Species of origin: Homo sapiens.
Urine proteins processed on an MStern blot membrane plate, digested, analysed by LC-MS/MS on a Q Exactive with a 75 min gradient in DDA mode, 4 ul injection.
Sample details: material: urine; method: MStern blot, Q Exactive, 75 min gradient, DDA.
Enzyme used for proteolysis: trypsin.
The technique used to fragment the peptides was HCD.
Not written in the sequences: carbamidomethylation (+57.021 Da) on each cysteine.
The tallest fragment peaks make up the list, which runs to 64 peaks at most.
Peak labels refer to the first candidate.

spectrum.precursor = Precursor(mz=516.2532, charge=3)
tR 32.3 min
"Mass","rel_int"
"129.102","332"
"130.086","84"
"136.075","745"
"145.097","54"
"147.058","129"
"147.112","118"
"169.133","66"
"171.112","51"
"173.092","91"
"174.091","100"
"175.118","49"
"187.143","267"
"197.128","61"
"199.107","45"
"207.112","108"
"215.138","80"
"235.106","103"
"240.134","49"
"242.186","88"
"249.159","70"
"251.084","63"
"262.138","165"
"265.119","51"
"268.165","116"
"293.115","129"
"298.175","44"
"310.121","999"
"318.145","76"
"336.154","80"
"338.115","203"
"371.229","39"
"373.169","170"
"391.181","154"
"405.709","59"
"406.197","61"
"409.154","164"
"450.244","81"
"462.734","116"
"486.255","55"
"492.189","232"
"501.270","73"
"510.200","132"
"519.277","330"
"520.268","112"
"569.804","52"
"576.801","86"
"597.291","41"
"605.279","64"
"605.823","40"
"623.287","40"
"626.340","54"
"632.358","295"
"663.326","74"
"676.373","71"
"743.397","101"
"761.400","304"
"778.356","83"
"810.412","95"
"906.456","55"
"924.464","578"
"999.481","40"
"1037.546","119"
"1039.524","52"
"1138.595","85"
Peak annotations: y_1 +K at 147.11, y_2 +D at 262.14, y_3 +E at 391.18, y_4 +K at 519.28, y_5 +L at 632.36, y_6 +E at 761.40, y_7 +Y at 924.46, y_7 2+ at 462.73, y_8 +I at 1037.55, y_9 +T at 1138.60, y_9 2+ at 569.80, b_2 +(+43.01)-MY at 338.12, b_3 +A at 409.15, b_4 +T at 510.20, b_5 +I at 623.29, y_1-H2O at 129.10, y_1-NH3 at 130.09, y_3-H2O at 373.17, y_4-H2O at 501.27, y_6-H2O at 743.40, y_7-H2O at 906.46, b_4-H2O at 492.19, b_5-H2O at 605.28, a_1 at 147.06, a_2 at 310.12, internal AT-CO at 145.10, internal AT at 173.09, internal TI-CO at 187.14, internal TI-H2O at 197.13, internal YA-CO at 207.11, internal TI at 215.14, internal YA at 235.11, internal LK at 242.19, internal YAT-H2O at 318.15, internal YAT at 336.15, internal ELK at 371.23, internal IYE at 406.20, internal LKED at 486.26, imm Y at 136.08
Assignment: (+43.01)-MYATIYELKEDK (very strong)
Chemical formula: C69H107N15O23S | Mass error: -0.5 ppm | Explained intensity: 80% | Cleavages seen: 10 of 11 | Measured neutral mass: 1545.738 Da | Residues whose order the peaks leave open: M1-Y2